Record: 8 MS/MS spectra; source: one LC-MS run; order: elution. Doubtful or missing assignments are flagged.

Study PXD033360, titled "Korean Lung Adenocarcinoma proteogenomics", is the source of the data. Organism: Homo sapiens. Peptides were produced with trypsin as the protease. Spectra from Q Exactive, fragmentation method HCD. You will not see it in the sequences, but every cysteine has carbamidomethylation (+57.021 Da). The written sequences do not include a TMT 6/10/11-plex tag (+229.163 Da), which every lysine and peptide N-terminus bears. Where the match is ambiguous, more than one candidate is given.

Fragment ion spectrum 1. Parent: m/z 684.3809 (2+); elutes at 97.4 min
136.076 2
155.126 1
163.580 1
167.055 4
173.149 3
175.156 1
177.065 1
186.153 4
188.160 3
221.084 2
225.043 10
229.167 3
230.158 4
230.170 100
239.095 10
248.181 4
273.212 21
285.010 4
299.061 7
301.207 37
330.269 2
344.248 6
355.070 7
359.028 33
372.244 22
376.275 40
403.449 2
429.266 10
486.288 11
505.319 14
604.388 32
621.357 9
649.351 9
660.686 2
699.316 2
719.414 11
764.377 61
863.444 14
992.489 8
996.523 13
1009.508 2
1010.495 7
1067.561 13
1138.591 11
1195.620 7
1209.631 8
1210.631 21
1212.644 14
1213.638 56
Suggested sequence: AAGGYDVEK
Match probability: 0.99
Chemical formula: C55[13C]8H100N12[15N]2O19
From protein: Histone H1.5 (H1-5, P16401)
Residues: 70-78
Measured neutral mass: 1366.747 Da
Peak identities:
- 136.08: imm Y
- 230.17: cleaved tag
- 273.21: a1+
- 301.21: b1+
- 344.25: a2+
- 372.24: b2+
- 376.28: y1+
- 429.27: b3+
- 486.29: b4+
- 505.32: y2+
- 604.39: y3+
- 621.36: a5+
- 649.35: b5+
- 719.41: y4+
- 764.38: b6+
- 863.44: b7+
- 992.49: b8+
- 996.52: y7+
- 1067.56: y8+

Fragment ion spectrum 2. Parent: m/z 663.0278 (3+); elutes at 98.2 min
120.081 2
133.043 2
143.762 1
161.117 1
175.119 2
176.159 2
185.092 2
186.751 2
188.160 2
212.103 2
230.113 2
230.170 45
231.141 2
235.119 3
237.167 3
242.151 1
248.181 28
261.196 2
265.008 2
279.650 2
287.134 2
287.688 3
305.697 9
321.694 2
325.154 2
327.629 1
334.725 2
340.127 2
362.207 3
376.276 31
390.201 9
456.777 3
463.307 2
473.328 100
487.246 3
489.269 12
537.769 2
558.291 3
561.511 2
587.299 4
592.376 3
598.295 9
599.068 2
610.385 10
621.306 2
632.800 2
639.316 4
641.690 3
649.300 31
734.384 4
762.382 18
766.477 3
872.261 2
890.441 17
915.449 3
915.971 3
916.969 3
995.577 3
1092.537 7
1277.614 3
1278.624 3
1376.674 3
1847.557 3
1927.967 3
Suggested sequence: CVCLQTTQGVHPK via the M+1 peak
Match probability: 0.99
Chemical formula: C79[13C]8H146N22[15N]2O24S2
From protein: C-X-C motif chemokine 5 (CXCL5, P42830)
Residues: 49-61
Measured neutral mass: 1986.062 Da (M+1 peak)
Peak identities:
- 133.04: imm C(cam)
- 212.10: internal QT-H2O
- 230.11: internal QT
- 230.17: cleaved tag
- 235.12: internal HP
- 237.17: y2++
- 242.15: internal LQ
- 287.13: internal TQG
- 305.70: y3++
- 362.21: a1+
- 376.28: y1+
- 390.20: b1+
- 473.33: y2+
- 489.27: b2+
- 592.38: y3-H2O+
- 610.39: y3+
- 621.31: a3+
- 649.30: b3+
- 734.38: a4+
- 762.38: b4+
- 766.48: y5+
- 890.44: b5+
- 995.58: y7+
- 1092.54: b7+
- 1277.61: b9+
- 1278.62: b9+ isotope
- 1376.67: b10+

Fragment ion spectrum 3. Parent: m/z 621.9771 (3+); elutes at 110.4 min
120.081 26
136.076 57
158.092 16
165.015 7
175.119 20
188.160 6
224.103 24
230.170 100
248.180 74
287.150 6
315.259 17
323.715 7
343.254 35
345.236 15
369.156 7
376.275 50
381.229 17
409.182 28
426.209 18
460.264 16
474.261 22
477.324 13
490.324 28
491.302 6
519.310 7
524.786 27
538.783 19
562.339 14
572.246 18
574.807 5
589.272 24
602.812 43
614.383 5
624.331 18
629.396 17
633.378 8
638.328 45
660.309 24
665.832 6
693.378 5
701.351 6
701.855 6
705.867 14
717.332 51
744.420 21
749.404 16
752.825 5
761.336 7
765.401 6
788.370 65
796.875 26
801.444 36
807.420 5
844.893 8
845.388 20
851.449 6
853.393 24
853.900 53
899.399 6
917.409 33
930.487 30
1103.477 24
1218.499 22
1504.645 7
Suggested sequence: IFRDGEEAGAYD[-18.0106]GPR
Match probability: 0.90
Chemical formula: C79[13C]4H123N22[15N]O26
From protein: Protein disulfide-isomerase A3 (PDIA3, P30101)
Residues: 105-119
Measured neutral mass: 1862.909 Da
Peak identities:
- 120.08: imm F
- 136.08: imm Y
- 158.09: y1-NH3+
- 175.12: y1+
- 230.17: cleaved tag
- 315.26: a1+
- 323.72: b3++
- 343.25: b1+
- 381.23: b4++
- 409.18: y4-NH3+
- 426.21: y4+
- 474.26: b6++
- 490.32: b2+
- 538.78: b7++
- 572.25: y5-NH3+
- 589.27: y5+
- 602.81: b9++
- 629.40: b3-NH3+
- 638.33: b10++
- 660.31: y6+
- 717.33: y7+
- 744.42: b4-NH3+
- 752.83: y14-NH3++
- 761.34: y14++
- 788.37: y8+
- 796.88: b13++
- 801.44: b5-NH3+
- 899.40: y9-H2O+
- 917.41: y9+
- 930.49: b6-NH3+
- 1103.48: y11+
- 1218.50: y12+
- 1504.65: y14-NH3+

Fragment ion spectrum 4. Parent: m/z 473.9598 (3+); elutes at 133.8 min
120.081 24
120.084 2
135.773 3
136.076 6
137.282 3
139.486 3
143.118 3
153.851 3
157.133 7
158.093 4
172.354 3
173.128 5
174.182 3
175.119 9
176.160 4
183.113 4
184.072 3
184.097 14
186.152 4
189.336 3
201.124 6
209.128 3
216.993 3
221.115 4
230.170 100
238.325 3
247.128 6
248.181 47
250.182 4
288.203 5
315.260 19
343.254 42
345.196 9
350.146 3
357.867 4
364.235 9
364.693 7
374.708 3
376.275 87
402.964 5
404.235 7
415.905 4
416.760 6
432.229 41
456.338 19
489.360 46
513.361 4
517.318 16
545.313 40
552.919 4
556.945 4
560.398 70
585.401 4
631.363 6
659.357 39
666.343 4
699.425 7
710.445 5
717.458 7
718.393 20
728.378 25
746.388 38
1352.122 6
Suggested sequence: DSLNSIALK via the M+1 peak
Match probability: 0.99
Chemical formula: C57[13C]8H113N13[15N]2O19
From protein: Oxidation resistance protein 1 (OXR1, Q8N573)
Residues: 107-115
Measured neutral mass: 1418.858 Da (M+1 peak)
Peak identities:
- 173.13: internal SL-CO
- 183.11: internal SL-H2O
- 201.12: internal SL
- 230.17: cleaved tag
- 345.20: b1+
- 376.28: y1+
- 404.24: a2+
- 432.23: b2+
- 489.36: y2+
- 517.32: a3+
- 545.31: b3+
- 560.40: y3+
- 631.36: a4+
- 659.36: b4+
- 718.39: a5+
- 728.38: b5-H2O+
- 746.39: b5+

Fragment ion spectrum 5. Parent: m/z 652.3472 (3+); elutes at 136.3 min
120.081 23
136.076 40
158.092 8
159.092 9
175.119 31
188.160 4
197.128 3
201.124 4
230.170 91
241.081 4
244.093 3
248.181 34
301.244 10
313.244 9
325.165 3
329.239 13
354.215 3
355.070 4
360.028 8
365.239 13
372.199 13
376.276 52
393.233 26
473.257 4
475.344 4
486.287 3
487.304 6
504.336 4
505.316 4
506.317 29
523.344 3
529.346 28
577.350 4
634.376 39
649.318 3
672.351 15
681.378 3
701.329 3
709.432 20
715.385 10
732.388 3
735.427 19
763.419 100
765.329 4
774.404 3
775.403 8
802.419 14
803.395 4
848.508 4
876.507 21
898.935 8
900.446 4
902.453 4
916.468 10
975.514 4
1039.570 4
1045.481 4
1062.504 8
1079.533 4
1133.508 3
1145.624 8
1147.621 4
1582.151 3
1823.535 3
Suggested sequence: YLQEIYNSN[-17.0265]NQK
Match probability: 0.35
Next best: YLQEIYNSNN[-17.0265]QK, 0.35
The fragments leave the site open.
Measured neutral mass: 1954.020 Da
Peak identities for the leading candidate:
- 136.08: imm Y
- 230.17: cleaved tag
- 365.24: a1+
- 376.28: y1+
- 393.23: b1+
- 487.30: y2-NH3+
- 504.34: y2+
- 506.32: b2+
- 634.38: b3+
- 735.43: a4+
- 763.42: b4+
- 802.42: y5+
- 848.51: a5+
- 876.51: b5+
- 916.47: y6+
- 1039.57: b6+
- 1062.50: y7-NH3+
- 1079.53: y7+

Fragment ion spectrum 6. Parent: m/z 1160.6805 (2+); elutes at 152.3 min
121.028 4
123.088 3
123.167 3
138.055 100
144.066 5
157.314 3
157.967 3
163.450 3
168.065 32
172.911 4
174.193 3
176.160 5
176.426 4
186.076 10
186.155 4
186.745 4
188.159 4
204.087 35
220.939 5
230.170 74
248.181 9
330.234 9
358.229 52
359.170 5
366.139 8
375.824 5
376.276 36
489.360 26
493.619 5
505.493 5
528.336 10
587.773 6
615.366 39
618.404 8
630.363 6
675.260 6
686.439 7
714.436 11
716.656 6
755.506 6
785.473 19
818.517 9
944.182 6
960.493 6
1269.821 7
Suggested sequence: QLGSVATGSTLQQSLELK via the M+2 peak
Match probability: 0.90
Chemical formula: C95[13C]8H178N24[15N]2O33
From protein: Gamma-tubulin complex component 2 (TUBGCP2, Q9BSJ2)
Residues: 140-157
Measured neutral mass: 2319.346 Da (M+2 peak)
Peak identities:
- 230.17: cleaved tag
- 330.23: a1+
- 358.23: b1+
- 376.28: y1+
- 489.36: y2+
- 528.34: b3+
- 615.37: b4+
- 618.40: y3+
- 686.44: a5+
- 714.44: b5+
- 785.47: b6+
- 818.52: y5+

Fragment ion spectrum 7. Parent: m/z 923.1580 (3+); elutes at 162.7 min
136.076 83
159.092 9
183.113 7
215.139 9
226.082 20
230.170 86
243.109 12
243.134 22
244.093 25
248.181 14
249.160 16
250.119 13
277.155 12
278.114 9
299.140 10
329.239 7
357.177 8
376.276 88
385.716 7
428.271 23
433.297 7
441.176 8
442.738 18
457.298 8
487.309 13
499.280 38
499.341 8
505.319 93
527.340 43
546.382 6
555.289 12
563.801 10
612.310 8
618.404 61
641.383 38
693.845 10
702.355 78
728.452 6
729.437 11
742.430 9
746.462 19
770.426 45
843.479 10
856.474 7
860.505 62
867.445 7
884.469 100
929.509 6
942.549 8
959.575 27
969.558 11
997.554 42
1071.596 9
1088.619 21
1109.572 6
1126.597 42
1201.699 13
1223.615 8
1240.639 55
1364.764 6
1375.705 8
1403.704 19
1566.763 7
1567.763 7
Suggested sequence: PTVNENLENYYLEVNQLEK
Match probability: 0.99
Chemical formula: C118[13C]8H197N27[15N]2O40
From protein: Lumican (LUM, P51884)
Residues: 270-288
Measured neutral mass: 2766.452 Da
Peak identities:
- 136.08: imm Y
- 215.14: internal LE-CO
- 226.08: internal NE-H2O
- 230.17: cleaved tag
- 243.11: internal NQ
- 243.13: internal LE
- 244.09: internal NE
- 249.16: internal YL-CO
- 250.12: internal NY-CO
- 277.16: internal YL
- 278.11: internal NY
- 357.18: internal ENL
- 376.28: y1+
- 428.27: b2+
- 441.18: internal NYY
- 487.31: y2-H2O+
- 499.34: a3+
- 505.32: y2+
- 527.34: b3+
- 618.40: y3+
- 641.38: b4+
- 728.45: y4-H2O+
- 729.44: y4-NH3+
- 742.43: a5+
- 746.46: y4+
- 770.43: b5+
- 843.48: y5-NH3+
- 856.47: a6+
- 860.51: y5+
- 867.45: b6-NH3+
- 884.47: b6+
- 942.55: y6-NH3+
- 959.58: y6+
- 969.56: a7+
- 997.55: b7+
- 1071.60: y7-NH3+
- 1088.62: y7+
- 1109.57: b8-NH3+
- 1126.60: b8+
- 1201.70: y8+
- 1223.62: b9-NH3+
- 1240.64: b9+
- 1364.76: y9+
- 1375.71: a10+
- 1403.70: b10+
- 1566.76: b11+
- 1567.76: b11+ isotope

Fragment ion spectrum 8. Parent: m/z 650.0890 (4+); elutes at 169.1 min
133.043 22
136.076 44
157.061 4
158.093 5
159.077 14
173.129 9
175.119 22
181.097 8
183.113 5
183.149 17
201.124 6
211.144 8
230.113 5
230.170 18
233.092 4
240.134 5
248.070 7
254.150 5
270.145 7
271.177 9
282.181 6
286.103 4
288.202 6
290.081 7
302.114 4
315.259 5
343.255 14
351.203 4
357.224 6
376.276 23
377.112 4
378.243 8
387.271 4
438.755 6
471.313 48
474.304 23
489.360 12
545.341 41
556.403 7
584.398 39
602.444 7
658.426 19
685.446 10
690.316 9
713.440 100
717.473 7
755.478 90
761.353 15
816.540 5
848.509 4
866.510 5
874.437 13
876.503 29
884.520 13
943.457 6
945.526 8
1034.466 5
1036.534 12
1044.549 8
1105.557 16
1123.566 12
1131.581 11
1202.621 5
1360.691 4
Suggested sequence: LQLEYCSLSAASCEPLASVLR via the M+1 peak
Match probability: 0.99
Chemical formula: C109[13C]4H187N28[15N]O36S2
From protein: Ribonuclease inhibitor (RNH1, P13489)
Residues: 147-167
Measured neutral mass: 2596.327 Da (M+1 peak)
Peak identities:
- 133.04: imm C(cam)
- 136.08: imm Y
- 158.09: y1-NH3+
- 159.08: internal SA
- 173.13: internal SL-CO
- 175.12: y1+
- 183.11: internal SL-H2O
- 183.15: internal PL-CO
- 201.12: internal SL
- 211.14: internal PL
- 230.11: internal SAA
- 230.17: cleaved tag
- 248.07: internal CS
- 271.18: y2-NH3+
- 282.18: internal PLA
- 288.20: y2+
- 290.08: internal CE
- 315.26: a1+
- 343.26: b1+
- 377.11: internal SCE
- 378.24: y7++
- 387.27: y3+
- 471.31: b2+
- 474.30: y4+
- 545.34: y5+
- 556.40: a3+
- 584.40: b3+
- 658.43: y6+
- 685.45: a4+
- 713.44: b4+
- 755.48: y7+
- 848.51: a5+
- 866.51: y8-H2O+
- 876.50: b5+
- 884.52: y8+
- 1036.53: b6+
- 1044.55: y9+
- 1105.56: b7-H2O+
- 1123.57: b7+
- 1131.58: y10+
- 1202.62: y11+
- 1360.69: y13+